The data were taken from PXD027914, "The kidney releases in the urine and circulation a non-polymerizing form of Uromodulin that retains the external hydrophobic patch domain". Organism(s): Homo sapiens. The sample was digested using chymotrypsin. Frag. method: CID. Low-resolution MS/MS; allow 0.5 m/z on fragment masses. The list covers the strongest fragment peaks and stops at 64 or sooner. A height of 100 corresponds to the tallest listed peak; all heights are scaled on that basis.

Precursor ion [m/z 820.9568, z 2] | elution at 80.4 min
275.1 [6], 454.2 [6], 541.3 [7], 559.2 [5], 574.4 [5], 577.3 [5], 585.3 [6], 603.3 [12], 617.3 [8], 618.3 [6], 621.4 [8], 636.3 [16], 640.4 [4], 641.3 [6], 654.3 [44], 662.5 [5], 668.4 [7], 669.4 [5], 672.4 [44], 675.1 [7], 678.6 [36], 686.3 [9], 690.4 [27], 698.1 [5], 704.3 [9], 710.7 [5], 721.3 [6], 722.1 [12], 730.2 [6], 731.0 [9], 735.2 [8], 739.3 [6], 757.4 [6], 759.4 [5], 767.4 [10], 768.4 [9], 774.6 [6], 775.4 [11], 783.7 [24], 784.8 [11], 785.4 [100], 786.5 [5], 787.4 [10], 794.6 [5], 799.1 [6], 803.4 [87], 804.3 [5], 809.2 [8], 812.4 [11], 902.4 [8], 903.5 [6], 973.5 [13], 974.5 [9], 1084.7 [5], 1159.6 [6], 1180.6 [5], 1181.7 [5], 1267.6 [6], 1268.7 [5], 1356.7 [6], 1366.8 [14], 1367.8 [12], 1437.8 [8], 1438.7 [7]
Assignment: TALPVSVADGRISVAQG (confident)
Modified residues: none; Monoisotopic mass: 1639.8893 Da; Bond coverage: 11 of 16; Protein: IgGFc-binding protein (FCGBP, Q9Y6R7); Position in protein: 4163-4179; Termini: one end was not made by the enzyme
What each peak is:
y(3)+	275.1
a(5)+	454.2
a(6)+	541.3
y(6)+	574.4
a(7)+	640.4
b(7)+	668.4
y(14)++	678.6
b(8)-H2O+	721.3
b(8)+	739.3
b(16)++	783.7
y(8)+	787.4
y(9)+	902.4
y(10)+	973.5
y(10)+ isotope	974.5
y(12)+	1159.6
b(12)+	1180.6
b(13)+	1267.6
b(13)+ isotope	1268.7
b(14)+	1366.8
b(14)+ isotope	1367.8
b(15)+	1437.8
b(15)+ isotope	1438.7